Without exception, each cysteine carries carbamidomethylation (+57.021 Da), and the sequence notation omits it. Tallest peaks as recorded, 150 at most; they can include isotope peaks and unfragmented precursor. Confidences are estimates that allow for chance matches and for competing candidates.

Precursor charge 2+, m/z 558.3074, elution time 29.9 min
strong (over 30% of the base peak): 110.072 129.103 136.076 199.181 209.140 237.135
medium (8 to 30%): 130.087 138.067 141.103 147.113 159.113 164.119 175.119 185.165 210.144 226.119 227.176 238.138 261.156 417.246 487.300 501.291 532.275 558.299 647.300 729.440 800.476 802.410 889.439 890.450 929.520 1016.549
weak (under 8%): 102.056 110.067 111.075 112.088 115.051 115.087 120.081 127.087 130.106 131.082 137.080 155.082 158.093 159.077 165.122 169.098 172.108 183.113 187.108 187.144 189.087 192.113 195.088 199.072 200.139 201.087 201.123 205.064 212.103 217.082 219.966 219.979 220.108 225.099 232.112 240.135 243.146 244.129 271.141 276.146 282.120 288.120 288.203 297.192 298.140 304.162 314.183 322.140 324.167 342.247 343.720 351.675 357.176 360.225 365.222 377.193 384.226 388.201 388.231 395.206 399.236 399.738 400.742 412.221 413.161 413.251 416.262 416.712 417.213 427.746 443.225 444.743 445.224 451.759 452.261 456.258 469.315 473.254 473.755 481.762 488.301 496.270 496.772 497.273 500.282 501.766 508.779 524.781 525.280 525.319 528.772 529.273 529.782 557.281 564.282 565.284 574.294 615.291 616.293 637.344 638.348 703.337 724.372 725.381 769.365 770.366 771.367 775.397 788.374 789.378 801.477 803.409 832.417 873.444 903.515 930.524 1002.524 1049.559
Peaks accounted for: {"175.119": "y1", "304.162": "y2", "417.246": "y3", "532.275": "y4", "647.300": "y5", "889.439": "y6", "445.224": "y6^2", "1002.524": "y7", "501.766": "y7^2", "227.176": "b2", "469.315": "b3", "158.093": "y1-NH3", "399.236": "y3-H2O", "199.181": "a2", "102.056": "Imm-E", "112.088": "Imm-R-NH3", "890.450": "y6 isotope"}
Peptide call: LIK[+114.0429]DDIER, almost certain
Modified residues: a diglycine remnant of ubiquitin on K3; Theoretical neutral mass: 1114.5982 Da; Matched intensity: 17%; Cleavages seen: 7 of 7; Precursor neutral mass: 1114.600 Da

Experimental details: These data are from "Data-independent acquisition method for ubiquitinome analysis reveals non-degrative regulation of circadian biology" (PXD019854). Derived from Homo sapiens. Sample details: strain: U2OS; material: cells; treatment: MG132 (proteasome inhibitor); dose: 10 µM; time: 4 h; medium: DMEM with 10% fetal bovine serum; extract: diGly (K-ε-GG) antibody enrichment; fraction: pool P1. The digestion used trypsin. Peptides were fragmented with HCD and the spectra were recorded on Q Exactive.